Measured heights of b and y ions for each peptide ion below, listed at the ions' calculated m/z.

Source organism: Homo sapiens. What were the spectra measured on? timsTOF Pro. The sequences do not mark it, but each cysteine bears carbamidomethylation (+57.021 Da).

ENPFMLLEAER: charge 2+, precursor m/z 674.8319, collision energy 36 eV
m/z 244.093 (I=1.00) [b2]
m/z 375.199 (I=0.31) [y3]
m/z 488.214 (I=0.73) [b4]
m/z 504.241 (I=0.49) [y4]
m/z 617.325 (I=0.39) [y5]
m/z 730.409 (I=0.61) [y6]
m/z 861.450 (I=0.48) [y7]
m/z 1008.518 (I=0.56) [y8]
m/z 1105.571 (I=0.43) [y9]

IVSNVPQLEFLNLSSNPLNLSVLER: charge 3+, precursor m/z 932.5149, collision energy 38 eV
m/z 513.303 (I=0.82) [b5]
m/z 520.809 (I=0.76) [y9++]
m/z 603.346 (I=0.68) [y5]
m/z 621.346 (I=1.00) [y11++]
m/z 716.430 (I=0.57) [y6]
m/z 721.404 (I=0.63) [y13++]
m/z 738.414 (I=0.60) [b7]
m/z 830.473 (I=0.57) [y7]
m/z 1040.610 (I=0.72) [y9]
m/z 1127.609 (I=0.70) [b10]
m/z 1142.121 (I=0.19) [y20++]
m/z 1240.694 (I=0.25) [b11]
m/z 1241.685 (I=0.44) [y11]

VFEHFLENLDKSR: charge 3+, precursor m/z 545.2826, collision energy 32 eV
m/z 390.246 (I=0.65) [y3]
m/z 505.273 (I=0.33) [y4]
m/z 513.246 (I=0.51) [b4]
m/z 561.301 (I=0.65) [y9++]
m/z 618.357 (I=0.73) [y5]
m/z 629.831 (I=1.00) [y10++]
m/z 660.314 (I=0.29) [b5]
m/z 732.400 (I=0.80) [y6]
m/z 861.442 (I=0.21) [y7]
m/z 902.441 (I=0.76) [b7]
m/z 1016.484 (I=0.10) [b8]
m/z 1121.595 (I=0.54) [y9]

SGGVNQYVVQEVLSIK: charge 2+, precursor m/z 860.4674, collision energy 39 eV
m/z 301.151 (I=0.59) [b4]
m/z 347.229 (I=1.00) [y3]
m/z 415.194 (I=0.61) [b5]
m/z 460.313 (I=0.72) [y4]
m/z 543.252 (I=0.73) [b6]
m/z 559.381 (I=0.29) [y5]
m/z 688.424 (I=0.22) [y6]
m/z 706.315 (I=0.84) [b7]
m/z 805.384 (I=0.69) [b8]
m/z 816.483 (I=0.74) [y7]
m/z 904.452 (I=0.21) [b9]
m/z 915.551 (I=0.75) [y8]
m/z 1014.619 (I=0.49) [y9]
m/z 1032.511 (I=0.21) [b10]
m/z 1177.683 (I=0.77) [y10]
m/z 1260.622 (I=0.43) [b12]